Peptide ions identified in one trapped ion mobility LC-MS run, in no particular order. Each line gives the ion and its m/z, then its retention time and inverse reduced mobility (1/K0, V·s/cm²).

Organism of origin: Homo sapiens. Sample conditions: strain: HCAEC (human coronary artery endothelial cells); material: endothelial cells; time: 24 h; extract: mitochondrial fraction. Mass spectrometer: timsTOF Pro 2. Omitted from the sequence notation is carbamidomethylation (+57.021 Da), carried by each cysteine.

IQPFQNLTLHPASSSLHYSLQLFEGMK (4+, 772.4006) RT 47.3 min; 1/K0 = 0.944
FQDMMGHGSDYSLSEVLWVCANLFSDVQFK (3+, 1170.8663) RT 53.0 min; 1/K0 = 1.139
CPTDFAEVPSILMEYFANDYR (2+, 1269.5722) RT 53.8 min; 1/K0 = 1.275
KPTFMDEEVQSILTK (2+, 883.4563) RT 36.9 min; 1/K0 = 1.091
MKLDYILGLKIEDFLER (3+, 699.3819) RT 50.5 min; 1/K0 = 0.875
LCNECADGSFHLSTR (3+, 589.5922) RT 17.4 min; 1/K0 = 0.861
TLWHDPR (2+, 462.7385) RT 12.1 min; 1/K0 = 0.804
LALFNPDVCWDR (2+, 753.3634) RT 43.1 min; 1/K0 = 1.006
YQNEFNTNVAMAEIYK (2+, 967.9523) RT 36.2 min; 1/K0 = 1.133
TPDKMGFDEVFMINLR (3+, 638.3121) RT 46.0 min; 1/K0 = 0.844
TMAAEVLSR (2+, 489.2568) RT 17.7 min; 1/K0 = 0.805
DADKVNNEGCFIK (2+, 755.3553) RT 14.3 min; 1/K0 = 0.977
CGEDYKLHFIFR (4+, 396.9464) RT 28.9 min; 1/K0 = 0.749
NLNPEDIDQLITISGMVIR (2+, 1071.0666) RT 52.4 min; 1/K0 = 1.203
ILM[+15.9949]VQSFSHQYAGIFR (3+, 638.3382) RT 40.1 min; 1/K0 = 0.879
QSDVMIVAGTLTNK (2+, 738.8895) RT 31.4 min; 1/K0 = 0.998
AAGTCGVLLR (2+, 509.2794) RT 16.5 min; 1/K0 = 0.837
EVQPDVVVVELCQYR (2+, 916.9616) RT 41.5 min; 1/K0 = 1.100
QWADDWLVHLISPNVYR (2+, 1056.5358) RT 51.3 min; 1/K0 = 1.239
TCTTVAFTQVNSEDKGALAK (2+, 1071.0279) RT 21.7 min; 1/K0 = 1.333
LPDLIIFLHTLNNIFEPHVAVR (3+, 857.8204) RT 53.8 min; 1/K0 = 1.058
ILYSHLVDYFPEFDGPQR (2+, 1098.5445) RT 45.1 min; 1/K0 = 1.243
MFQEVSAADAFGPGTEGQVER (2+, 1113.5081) RT 33.9 min; 1/K0 = 1.177
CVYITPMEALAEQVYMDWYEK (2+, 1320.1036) RT 53.9 min; 1/K0 = 1.319
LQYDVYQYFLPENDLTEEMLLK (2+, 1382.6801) RT 52.5 min; 1/K0 = 1.393
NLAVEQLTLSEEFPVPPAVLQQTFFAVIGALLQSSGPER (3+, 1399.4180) RT 54.7 min; 1/K0 = 1.233
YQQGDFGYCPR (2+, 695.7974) RT 16.9 min; 1/K0 = 0.957
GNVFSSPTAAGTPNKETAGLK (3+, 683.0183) RT 19.8 min; 1/K0 = 0.856
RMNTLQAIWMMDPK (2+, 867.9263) RT 39.2 min; 1/K0 = 1.112
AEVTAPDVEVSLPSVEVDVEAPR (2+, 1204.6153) RT 45.5 min; 1/K0 = 1.269
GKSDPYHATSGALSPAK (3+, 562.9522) RT 10.3 min; 1/K0 = 0.831
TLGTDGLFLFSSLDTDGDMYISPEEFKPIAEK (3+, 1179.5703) RT 52.1 min; 1/K0 = 1.185
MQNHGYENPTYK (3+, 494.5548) RT 8.5 min; 1/K0 = 0.742
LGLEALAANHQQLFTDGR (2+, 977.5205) RT 36.2 min; 1/K0 = 1.217
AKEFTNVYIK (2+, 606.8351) RT 15.8 min; 1/K0 = 0.916
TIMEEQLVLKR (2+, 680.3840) RT 23.7 min; 1/K0 = 0.977
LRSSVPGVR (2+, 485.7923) RT 9.3 min; 1/K0 = 0.828
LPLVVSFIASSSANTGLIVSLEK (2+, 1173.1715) RT 52.8 min; 1/K0 = 1.319
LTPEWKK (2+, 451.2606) RT 9.7 min; 1/K0 = 0.797
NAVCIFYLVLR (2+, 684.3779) RT 50.4 min; 1/K0 = 0.956
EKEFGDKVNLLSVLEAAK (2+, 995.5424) RT 41.6 min; 1/K0 = 1.176